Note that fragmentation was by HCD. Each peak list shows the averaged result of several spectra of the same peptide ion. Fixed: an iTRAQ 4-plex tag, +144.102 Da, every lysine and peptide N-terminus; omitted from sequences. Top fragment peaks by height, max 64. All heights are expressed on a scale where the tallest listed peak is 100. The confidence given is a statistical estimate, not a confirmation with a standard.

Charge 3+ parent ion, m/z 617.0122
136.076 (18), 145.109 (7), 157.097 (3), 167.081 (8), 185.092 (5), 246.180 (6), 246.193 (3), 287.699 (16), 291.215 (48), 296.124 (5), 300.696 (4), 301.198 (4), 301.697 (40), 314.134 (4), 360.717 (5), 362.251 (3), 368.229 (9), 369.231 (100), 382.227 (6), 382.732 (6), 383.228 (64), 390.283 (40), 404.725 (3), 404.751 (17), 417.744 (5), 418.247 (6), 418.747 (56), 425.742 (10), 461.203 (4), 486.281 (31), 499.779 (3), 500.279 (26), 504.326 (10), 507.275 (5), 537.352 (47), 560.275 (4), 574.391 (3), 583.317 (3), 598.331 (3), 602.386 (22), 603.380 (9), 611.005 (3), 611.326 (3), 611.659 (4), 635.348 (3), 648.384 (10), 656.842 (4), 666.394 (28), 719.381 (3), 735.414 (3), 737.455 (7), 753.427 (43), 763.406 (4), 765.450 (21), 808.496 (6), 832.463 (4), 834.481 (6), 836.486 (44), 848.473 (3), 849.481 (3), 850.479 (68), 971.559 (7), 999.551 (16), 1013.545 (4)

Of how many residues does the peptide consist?
It has 12 residues.

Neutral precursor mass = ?
Subtract 1.00728 from the m/z and multiply the result by 3: 1848.015 Da.

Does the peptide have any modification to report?
The answer is no.

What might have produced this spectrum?
#1 KGQYAYPSEFVK (99%)

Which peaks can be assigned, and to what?
291.22: y1
390.28: y2
537.35: y3
666.39: y4
753.43: y5
850.48: y6
425.74: y6++
1013.55: y7
507.28: y7++
602.39: b3
301.70: b3++
765.45: b4
383.23: b4++
836.49: b5
418.75: b5++
999.55: b6
500.28: b6++
656.84: b9++
648.38: y4-H2O
735.41: y5-H2O
832.46: y6-H2O
583.32: b8-H2O++
574.39: a3
737.46: a4
808.50: a5
971.56: a6
611.01: precursor-H2O+++
157.10: internal-PS-CO
167.08: internal-PS-H2O
185.09: internal-PS
296.12: internal-PSE-H2O
314.13: internal-PSE
461.20: internal-PSEF
560.28: internal-PSEFV
136.08: imm Y
145.11: cleaved tag
603.38: b3 M+1

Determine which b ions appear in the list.
b3, b4, b5, b6 and b9.

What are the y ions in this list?
y1, y2, y3, y4, y5, y6 and y7.